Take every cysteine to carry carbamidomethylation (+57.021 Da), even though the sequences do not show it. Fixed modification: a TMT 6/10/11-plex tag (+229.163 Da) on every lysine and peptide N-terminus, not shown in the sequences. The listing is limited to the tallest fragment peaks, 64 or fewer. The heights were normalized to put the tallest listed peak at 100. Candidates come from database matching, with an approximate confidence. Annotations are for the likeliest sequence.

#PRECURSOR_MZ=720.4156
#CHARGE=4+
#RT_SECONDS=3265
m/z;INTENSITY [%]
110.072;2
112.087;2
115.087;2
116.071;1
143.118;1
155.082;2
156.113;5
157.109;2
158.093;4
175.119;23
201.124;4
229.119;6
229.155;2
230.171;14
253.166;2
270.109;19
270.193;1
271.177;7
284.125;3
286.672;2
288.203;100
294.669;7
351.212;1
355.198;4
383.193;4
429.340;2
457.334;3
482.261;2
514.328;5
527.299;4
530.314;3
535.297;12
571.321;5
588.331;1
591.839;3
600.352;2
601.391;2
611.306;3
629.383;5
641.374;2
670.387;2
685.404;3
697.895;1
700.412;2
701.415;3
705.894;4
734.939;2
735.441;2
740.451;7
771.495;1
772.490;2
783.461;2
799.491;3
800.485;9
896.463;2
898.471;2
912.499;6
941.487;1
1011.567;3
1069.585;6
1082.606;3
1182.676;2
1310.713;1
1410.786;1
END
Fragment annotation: -
Call: no peptide assigned

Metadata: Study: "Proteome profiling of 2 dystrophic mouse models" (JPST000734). Taxon: Mus musculus. Sample details: strain: C57BL/6 background; material: tibialis anterior muscle; health: mixed: healthy and Duchenne muscular dystrophy models; multiplexed genotypes: wild type, mdx, mdx52 (3 mice each); fraction: IEF fraction 36. Cleaved with trypsin. Measured on Q Exactive (HCD).